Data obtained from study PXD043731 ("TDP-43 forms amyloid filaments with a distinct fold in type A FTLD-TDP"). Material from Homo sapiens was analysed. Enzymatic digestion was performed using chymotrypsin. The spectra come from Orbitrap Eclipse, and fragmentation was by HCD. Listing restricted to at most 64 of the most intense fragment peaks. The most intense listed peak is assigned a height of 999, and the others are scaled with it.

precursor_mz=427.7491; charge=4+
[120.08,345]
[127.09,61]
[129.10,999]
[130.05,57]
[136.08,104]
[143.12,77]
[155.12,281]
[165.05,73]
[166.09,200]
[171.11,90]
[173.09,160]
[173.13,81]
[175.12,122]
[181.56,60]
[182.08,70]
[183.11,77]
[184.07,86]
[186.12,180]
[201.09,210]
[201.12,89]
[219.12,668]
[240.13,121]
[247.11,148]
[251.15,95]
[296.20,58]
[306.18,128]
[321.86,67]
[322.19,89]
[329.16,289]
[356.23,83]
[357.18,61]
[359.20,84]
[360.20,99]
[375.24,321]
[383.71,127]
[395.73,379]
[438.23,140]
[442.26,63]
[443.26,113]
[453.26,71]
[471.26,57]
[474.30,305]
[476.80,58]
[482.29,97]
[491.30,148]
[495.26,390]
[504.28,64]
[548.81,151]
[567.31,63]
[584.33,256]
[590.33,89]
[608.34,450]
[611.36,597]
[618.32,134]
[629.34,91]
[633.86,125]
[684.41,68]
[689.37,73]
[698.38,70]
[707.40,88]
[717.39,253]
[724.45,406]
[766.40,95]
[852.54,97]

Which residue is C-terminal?
Residue: arginine (R).

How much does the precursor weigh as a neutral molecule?
It comes to 1706.967 Da, via (m/z − 1.00728) × 4.

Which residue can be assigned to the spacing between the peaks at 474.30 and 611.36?
Difference 137.06, in line with histidine (H) (residue mass 137.06).

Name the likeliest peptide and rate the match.
- LKAEVADEKLHVTVR (99%)

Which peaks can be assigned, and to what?
175.12 y1, 375.24 y3, 474.30 y4, 611.36 y5, 306.18 y5 2+, 724.45 y6, 852.54 y7, 491.30 y8 2+, 548.81 y9 2+, 584.33 y10 2+, 633.86 y11 2+, 698.38 y12 2+, 442.26 b4, 482.29 y8-H2O 2+, 689.37 y12-H2O 2+, 296.20 b3-NH3

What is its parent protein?
Protein kinase C alpha type (PRKCA, P17252), residues 164 to 178.

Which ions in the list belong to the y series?
y1, y3, y4, y5, y6, y7, y8, y9, y10, y11 and y12.

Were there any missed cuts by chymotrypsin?
2 missed: after L1 and L10.